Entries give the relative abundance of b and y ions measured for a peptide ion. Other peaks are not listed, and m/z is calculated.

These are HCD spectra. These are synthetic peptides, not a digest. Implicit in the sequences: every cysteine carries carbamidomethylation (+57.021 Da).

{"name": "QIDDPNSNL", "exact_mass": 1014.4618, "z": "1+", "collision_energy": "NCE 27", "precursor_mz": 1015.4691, "ms2": [[333.177,6,"y3"],[472.204,13,"b4"],[544.273,100,"y5"],[659.299,17,"y6"],[683.299,7,"b6"],[770.332,18,"b7"]]}

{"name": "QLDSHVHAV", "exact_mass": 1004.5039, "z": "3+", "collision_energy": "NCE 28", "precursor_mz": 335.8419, "ms2": [[118.086,56,"y1"],[189.123,58,"y2"],[242.150,1,"b2"],[281.658,44,"y5(2+)"],[325.174,59,"y6(2+)"],[326.182,58,"y3"],[357.177,3,"b3"],[382.688,100,"y7(2+)"],[409.201,3,"b7(2+)"],[425.251,28,"y4"],[444.209,1,"b4"],[444.720,10,"b8(2+)"],[562.310,16,"y5"],[581.268,2,"b5"],[649.342,12,"y6"],[764.369,10,"y7"]]}

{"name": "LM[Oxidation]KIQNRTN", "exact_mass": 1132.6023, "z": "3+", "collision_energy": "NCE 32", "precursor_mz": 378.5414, "ms2": [[133.061,11,"y1"],[389.222,10,"b3"],[390.210,17,"y3"],[437.249,21,"y7(2+)"],[504.252,42,"y4"],[510.766,16,"y8(2+)"],[632.311,93,"y5"],[745.395,100,"y6"],[873.490,8,"y7"]]}

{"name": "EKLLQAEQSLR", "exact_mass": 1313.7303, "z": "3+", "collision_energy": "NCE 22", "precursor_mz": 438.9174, "ms2": [[175.119,8,"y1"],[188.121,2,"y3(2+)"],[252.150,7,"y4(2+)"],[258.145,2,"b2"],[288.203,9,"y2"],[306.689,2,"b5(2+)"],[316.672,5,"y5(2+)"],[342.208,3,"b6(2+)"],[352.190,9,"y6(2+)"],[371.229,4,"b3"],[375.235,56,"y3"],[406.729,4,"b7(2+)"],[416.220,7,"y7(2+)"],[470.759,1,"b8(2+)"],[472.762,3,"y8(2+)"],[484.313,6,"b4"],[503.294,100,"y4"],[514.275,1,"b9(2+)"],[529.304,3,"y9(2+)"],[593.351,2,"y10(2+)"],[612.372,6,"b5"],[632.336,30,"y5"],[683.409,7,"b6"],[703.373,32,"y6"],[812.451,4,"b7"],[831.432,1,"y7"]]}

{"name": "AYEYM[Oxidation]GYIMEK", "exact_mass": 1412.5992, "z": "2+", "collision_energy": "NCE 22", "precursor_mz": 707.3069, "ms2": [[147.113,18,"y1"],[235.108,96,"b2"],[276.155,21,"y2"],[364.150,57,"b3"],[407.196,53,"y3"],[444.204,6,"y7(2+)"],[520.280,32,"y4"],[525.735,19,"y8(2+)"],[527.214,14,"b4"],[590.257,29,"y9(2+)"],[671.788,30,"y10(2+)"],[674.249,16,"b5"],[683.343,8,"y5"],[731.271,4,"b6"],[740.365,69,"y6"],[887.400,55,"y7"],[894.334,11,"b7"],[1007.418,15,"b8"],[1050.464,100,"y8"],[1138.458,7,"b9"],[1179.506,84,"y9"],[1267.501,6,"b10"]]}

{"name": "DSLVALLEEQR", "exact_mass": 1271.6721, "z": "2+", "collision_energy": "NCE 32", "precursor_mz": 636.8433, "ms2": [[175.119,8,"y1"],[203.066,12,"b2"],[303.178,17,"y2"],[316.150,46,"b3"],[337.677,1,"y5(2+)"],[394.219,1,"y6(2+)"],[415.219,16,"b4"],[429.738,1,"y7(2+)"],[432.220,14,"y3"],[479.272,2,"y8(2+)"],[486.256,12,"b5"],[561.263,33,"y4"],[599.340,5,"b6"],[674.347,47,"y5"],[712.424,1,"b7"],[787.431,44,"y6"],[858.468,100,"y7"],[957.536,32,"y8"],[1070.620,2,"y9"]]}

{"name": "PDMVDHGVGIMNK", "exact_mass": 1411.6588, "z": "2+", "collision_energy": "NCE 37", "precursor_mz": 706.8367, "ms2": [[147.113,51,"y1"],[213.087,100,"b2"],[261.156,47,"y2"],[344.127,39,"b3"],[376.655,9,"b7(2+)"],[392.196,25,"y3"],[454.700,11,"b9(2+)"],[558.223,24,"b5"],[562.302,9,"y5"],[695.282,11,"b6"],[718.392,20,"y7"],[752.303,8,"b7"],[851.372,11,"b8"],[855.451,24,"y8"],[908.393,38,"b9"],[970.477,9,"y9"],[1021.477,13,"b10"],[1152.518,9,"b11"]]}

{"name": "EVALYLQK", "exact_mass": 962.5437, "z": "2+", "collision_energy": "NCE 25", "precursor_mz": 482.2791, "ms2": [[147.113,8,"y1"],[229.118,13,"b2"],[275.171,10,"y2"],[276.163,1,"y4(2+)"],[300.155,4,"b3"],[332.705,6,"y5(2+)"],[368.224,9,"y6(2+)"],[388.255,25,"y3"],[413.239,1,"b4"],[417.758,1,"y7(2+)"],[551.319,100,"y4"],[576.303,1,"b5"],[664.403,28,"y5"],[689.387,1,"b6"],[735.440,71,"y6"],[834.508,2,"y7"]]}

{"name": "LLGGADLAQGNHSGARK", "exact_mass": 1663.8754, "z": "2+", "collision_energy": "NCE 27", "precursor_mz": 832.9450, "ms2": [[431.272,22,"y4"],[518.305,22,"y5"],[527.282,26,"b6"],[569.807,15,"y11(2+)"],[627.321,18,"y12(2+)"],[655.363,17,"y6"],[719.861,100,"y15(2+)"],[759.892,27,"b16(2+)"],[769.406,12,"y7"],[776.403,30,"y16(2+)"],[826.428,35,"y8"],[954.486,27,"y9"],[1025.524,52,"y10"],[1138.608,32,"y11"],[1253.635,22,"y12"],[1438.715,33,"y15"]]}

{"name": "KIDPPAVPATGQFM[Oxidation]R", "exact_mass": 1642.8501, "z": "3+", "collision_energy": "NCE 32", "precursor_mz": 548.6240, "ms2": [[175.119,6,"y1"],[276.163,5,"b5(2+)"],[322.154,3,"y2"],[357.213,10,"b3"],[378.179,3,"y6(2+)"],[409.742,1,"b8(2+)"],[454.266,10,"b4"],[462.224,58,"y8(2+)"],[469.223,10,"y3"],[597.281,6,"y4"],[622.356,73,"b6"],[654.303,26,"y5"],[721.424,100,"b7"],[735.376,1,"b14(2+)"],[755.350,44,"y6"],[826.388,29,"y7"],[889.514,3,"b9"],[923.440,40,"y8"]]}

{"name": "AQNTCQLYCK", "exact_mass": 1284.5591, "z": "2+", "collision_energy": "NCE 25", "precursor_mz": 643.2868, "ms2": [[147.113,11,"y1"],[200.103,68,"b2"],[307.143,29,"y2"],[314.146,11,"b3"],[415.194,6,"b4"],[436.194,1,"y6(2+)"],[470.207,29,"y3"],[486.717,2,"y7(2+)"],[543.739,7,"y8(2+)"],[575.224,3,"b5"],[583.291,12,"y4"],[607.768,9,"y9(2+)"],[703.283,3,"b6"],[711.349,10,"y5"],[816.367,6,"b7"],[871.380,24,"y6"],[972.428,27,"y7"],[979.430,4,"b8"],[1086.471,100,"y8"],[1139.461,2,"b9"]]}

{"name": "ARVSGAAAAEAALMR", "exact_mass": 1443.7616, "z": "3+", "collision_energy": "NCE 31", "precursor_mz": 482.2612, "ms2": [[175.119,20,"y1"],[210.125,1,"y3(2+)"],[228.146,1,"b2"],[245.644,2,"y4(2+)"],[271.656,2,"b6(2+)"],[281.163,1,"y5(2+)"],[306.159,25,"y2"],[307.174,13,"b7(2+)"],[327.214,1,"b3"],[342.693,25,"b8(2+)"],[378.212,13,"b9(2+)"],[414.246,1,"b4"],[419.243,33,"y3"],[442.733,8,"b10(2+)"],[471.267,4,"b5"],[478.251,2,"b11(2+)"],[490.281,68,"y4"],[542.305,34,"b6"],[561.318,100,"y5"],[613.342,95,"b7"],[684.379,88,"b8"],[690.360,67,"y6"],[755.416,37,"b9"],[761.397,38,"y7"],[832.435,9,"y8"],[884.458,12,"b10"],[903.472,1,"y9"],[955.496,1,"b11"],[1026.533,2,"b12"]]}